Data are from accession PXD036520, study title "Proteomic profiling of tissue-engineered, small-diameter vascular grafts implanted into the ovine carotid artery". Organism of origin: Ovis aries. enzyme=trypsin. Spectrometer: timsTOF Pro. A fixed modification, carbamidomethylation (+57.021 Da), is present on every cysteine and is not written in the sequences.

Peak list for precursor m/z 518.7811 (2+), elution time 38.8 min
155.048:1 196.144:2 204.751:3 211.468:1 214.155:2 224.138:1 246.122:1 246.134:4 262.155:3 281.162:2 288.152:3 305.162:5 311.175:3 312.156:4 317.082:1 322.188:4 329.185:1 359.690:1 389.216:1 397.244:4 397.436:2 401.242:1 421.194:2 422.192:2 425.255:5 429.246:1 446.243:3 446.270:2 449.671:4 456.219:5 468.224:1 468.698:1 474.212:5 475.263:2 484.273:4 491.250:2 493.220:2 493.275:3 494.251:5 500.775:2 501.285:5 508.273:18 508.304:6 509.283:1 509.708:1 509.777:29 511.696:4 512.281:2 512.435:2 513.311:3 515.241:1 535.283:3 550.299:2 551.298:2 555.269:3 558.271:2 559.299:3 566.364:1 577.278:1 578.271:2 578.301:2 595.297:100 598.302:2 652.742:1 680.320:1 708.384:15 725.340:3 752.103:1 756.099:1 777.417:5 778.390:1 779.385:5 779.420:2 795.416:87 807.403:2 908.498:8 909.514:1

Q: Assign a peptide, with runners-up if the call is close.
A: QISLSWFR
Match probability: 0.99

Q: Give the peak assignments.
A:
214.155 → a2+
224.138 → b2-H2O+
305.162 → y2-NH3+
311.175 → b3-H2O+
312.156 → b3-NH3+
322.188 → y2+
329.185 → b3+
401.242 → int(ISLS)
446.243 → y7-NH3++
508.273 → y3+
509.777 → precursor-H2O++
578.271 → y4-NH3+
595.297 → y4+
708.384 → y5+
778.390 → y6-NH3+
795.416 → y6+
908.498 → y7+

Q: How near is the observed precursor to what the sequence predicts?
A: Calc. m/z 518.7824, error -2.4 ppm.

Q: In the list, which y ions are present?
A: y2, y3, y4, y5, y6 and y7.